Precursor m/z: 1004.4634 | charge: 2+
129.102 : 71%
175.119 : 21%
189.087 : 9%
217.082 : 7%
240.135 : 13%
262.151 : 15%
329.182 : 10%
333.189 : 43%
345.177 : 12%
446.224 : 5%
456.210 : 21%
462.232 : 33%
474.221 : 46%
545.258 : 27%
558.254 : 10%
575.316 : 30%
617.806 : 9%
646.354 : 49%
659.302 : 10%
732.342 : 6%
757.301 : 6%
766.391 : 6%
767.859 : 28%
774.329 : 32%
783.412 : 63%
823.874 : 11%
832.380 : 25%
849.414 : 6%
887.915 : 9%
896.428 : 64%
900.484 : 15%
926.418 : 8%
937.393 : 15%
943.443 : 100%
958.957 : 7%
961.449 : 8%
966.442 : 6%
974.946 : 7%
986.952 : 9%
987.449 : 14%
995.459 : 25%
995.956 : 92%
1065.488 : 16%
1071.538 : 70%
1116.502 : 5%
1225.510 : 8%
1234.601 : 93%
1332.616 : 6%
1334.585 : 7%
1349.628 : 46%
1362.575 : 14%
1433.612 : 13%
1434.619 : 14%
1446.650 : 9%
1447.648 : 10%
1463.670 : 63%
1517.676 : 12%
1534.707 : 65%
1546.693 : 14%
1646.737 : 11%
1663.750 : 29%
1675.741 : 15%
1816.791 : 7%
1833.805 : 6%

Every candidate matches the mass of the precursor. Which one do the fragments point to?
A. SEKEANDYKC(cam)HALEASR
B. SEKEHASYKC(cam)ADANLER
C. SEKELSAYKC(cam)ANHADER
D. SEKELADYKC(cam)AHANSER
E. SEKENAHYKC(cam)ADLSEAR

A: SEKEANDYKC(cam)HALEASR. Compare the matched b and y ions: 33 for A, 10 for B, 11 for C, 10 for D and 16 for E.

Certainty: 99%
Assigned peaks: 175.119: y1, 189.087: a2, 217.082: b2, 262.151: y2, 329.182: int KEA, 333.189: y3, 345.177: b3, 446.224: a4, 456.210: b4-H2O, 462.232: y4, 474.221: b4, 545.258: b5, 575.316: y5, 617.806: y10++, 646.354: y6, 659.302: b6, 732.342: y12++, 757.301: b7-NH3, 766.391: y7-NH3, 767.859: y13++, 774.329: b7, 783.412: y7, 823.874: y14-NH3++, 832.380: y14++, 887.915: y15-NH3++, 896.428: y15++, 926.418: y8-NH3, 937.393: b8, 943.443: y8, 995.459: precursor-H2O++, 995.956: precursor-NH3++, 1065.488: b9, 1071.538: y9, 1225.510: b10, 1234.601: y10, 1334.585: a11, 1349.628: y11, 1362.575: b11, 1433.612: b12, 1434.619: b12 isotope, 1446.650: y12-NH3, 1447.648: y12-NH3 isotope, 1463.670: y12, 1517.676: y13-NH3, 1534.707: y13, 1546.693: b13, 1646.737: y14-NH3, 1663.750: y14, 1675.741: b14, 1816.791: b16-NH3, 1833.805: b16